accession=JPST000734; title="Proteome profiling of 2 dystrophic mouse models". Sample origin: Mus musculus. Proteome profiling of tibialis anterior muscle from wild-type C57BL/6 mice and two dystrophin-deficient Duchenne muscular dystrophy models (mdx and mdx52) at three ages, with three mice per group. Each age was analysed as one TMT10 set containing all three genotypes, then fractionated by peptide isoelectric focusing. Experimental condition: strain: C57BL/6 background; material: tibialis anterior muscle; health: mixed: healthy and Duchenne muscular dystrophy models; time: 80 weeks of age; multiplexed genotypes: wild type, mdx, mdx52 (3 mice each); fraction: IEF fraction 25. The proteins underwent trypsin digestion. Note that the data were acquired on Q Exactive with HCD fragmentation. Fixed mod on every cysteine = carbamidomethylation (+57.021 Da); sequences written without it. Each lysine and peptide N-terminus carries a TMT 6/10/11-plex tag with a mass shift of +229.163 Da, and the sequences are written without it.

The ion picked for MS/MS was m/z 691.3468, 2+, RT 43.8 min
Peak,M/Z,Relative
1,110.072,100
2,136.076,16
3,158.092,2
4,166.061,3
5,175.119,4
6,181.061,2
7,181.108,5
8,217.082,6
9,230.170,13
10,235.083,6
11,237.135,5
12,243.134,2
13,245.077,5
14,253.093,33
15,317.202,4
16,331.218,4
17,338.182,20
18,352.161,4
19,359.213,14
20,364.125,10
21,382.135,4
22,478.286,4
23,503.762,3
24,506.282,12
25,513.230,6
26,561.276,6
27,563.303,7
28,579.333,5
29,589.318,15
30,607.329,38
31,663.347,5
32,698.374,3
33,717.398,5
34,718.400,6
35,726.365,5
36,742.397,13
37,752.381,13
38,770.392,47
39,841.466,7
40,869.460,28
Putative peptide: EFTYVHDEL
ID confidence: 99%
Modifications: only the fixed ones
Precursor error: +1.9 ppm
Bond coverage: 7 of 8
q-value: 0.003
Organism: Mus musculus
Neutral mass: 1380.679 Da
Residues whose order the peaks leave open: E8-L9
Peak labels: 110.07 -> imm(H), 136.08 -> imm(Y), 217.08 -> internal DE-CO, 230.17 -> tag ion, 237.14 -> internal VH, 243.13 -> y2-H2O, 245.08 -> internal DE, 253.09 -> internal HD, 331.22 -> a1, 352.16 -> internal VHD, 359.21 -> b1, 364.13 -> internal HDE-H2O, 382.14 -> internal HDE, 478.29 -> a2, 503.76 -> b6++, 506.28 -> b2, 513.23 -> y4, 561.28 -> b7++, 579.33 -> a3, 589.32 -> b3-H2O, 607.33 -> b3, 742.40 -> a4, 752.38 -> b4-H2O, 770.39 -> b4, 841.47 -> a5, 869.46 -> b5